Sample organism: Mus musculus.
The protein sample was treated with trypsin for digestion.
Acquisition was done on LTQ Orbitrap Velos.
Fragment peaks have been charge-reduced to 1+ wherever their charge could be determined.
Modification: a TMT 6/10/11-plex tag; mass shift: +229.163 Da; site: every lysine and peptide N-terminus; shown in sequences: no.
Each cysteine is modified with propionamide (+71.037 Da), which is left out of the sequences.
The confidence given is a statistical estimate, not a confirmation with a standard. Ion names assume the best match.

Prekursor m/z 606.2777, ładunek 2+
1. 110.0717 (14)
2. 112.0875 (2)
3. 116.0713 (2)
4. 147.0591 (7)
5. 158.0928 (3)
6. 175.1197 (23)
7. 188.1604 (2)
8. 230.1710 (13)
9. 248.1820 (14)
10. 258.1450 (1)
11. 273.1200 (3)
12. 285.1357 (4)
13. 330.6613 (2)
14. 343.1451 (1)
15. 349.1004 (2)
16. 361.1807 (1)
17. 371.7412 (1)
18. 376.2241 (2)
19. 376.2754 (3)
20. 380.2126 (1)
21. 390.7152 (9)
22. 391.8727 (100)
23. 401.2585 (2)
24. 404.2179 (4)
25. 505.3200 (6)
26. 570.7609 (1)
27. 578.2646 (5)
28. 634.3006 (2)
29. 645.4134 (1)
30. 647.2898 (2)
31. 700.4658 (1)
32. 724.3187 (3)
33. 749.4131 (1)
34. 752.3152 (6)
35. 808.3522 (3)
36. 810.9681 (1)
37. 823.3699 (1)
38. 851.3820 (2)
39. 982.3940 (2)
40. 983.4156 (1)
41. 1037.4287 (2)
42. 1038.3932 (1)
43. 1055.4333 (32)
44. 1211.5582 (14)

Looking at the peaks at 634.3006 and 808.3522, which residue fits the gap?
The residue matching the gap of 174.0516 is cysteine (C) with propionamide, residue mass 174.0463.

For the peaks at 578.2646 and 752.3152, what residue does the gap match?
Observed 174.0506, residue mass 174.0463, matched to cysteine (C) with propionamide.

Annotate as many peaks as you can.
[(175.1197, "y1"), (361.1807, "y3"), (634.3006, "y5"), (808.3522, "y6"), (404.2179, "b1"), (578.2646, "b2"), (752.3152, "b3"), (851.3820, "b4"), (158.0928, "y1-NH3"), (273.1200, "y2-NH3"), (376.2241, "a1"), (724.3187, "a3"), (1211.5582, "p"), (112.0875, "immonium R-NH3"), (230.1710, "cleaved tag")]

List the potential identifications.
CCCVADR (very high, 98%)

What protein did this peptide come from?
Succinate dehydrogenase [ubiquinone] flavoprotein subunit, mitochondrial (Sdha, Q8K2B3), residues 189 to 195.

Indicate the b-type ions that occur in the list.
b1, b2, b3 and b4.

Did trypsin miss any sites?
No.